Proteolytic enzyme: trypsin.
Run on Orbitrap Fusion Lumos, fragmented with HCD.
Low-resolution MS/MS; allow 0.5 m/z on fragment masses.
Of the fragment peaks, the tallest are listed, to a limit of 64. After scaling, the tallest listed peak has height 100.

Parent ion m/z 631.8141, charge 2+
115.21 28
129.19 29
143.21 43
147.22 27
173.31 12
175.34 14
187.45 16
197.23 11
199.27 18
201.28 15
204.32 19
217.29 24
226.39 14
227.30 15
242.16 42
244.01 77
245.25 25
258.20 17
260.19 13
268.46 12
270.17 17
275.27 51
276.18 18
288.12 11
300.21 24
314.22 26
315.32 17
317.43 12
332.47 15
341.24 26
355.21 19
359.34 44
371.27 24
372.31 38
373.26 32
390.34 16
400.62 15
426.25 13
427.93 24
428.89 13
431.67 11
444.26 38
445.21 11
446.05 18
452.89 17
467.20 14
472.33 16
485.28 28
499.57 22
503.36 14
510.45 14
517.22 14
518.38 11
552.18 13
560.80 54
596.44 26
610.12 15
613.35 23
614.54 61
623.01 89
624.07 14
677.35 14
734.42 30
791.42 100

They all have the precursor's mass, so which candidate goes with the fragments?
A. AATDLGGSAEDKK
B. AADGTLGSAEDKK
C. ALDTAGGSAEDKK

Which one? A, AATDLGGSAEDKK. b and y ions matched: 14 for A, 11 for B and 10 for C.

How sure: 0.99
What each peak is:
ion	m/z
a2	115.21
y1-18	129.19
b2	143.21
y1	147.22
b3	244.01
y2-17	258.20
y2	275.27
b4-18	341.24
b4	359.34
y3	390.34
y9(2+)	452.89
b5	472.33
y10(2+)	510.45
y11(2+)	560.80
y12(2+)	596.44
precursor-18(2+)	623.01
y6	677.35
y7	734.42
y8	791.42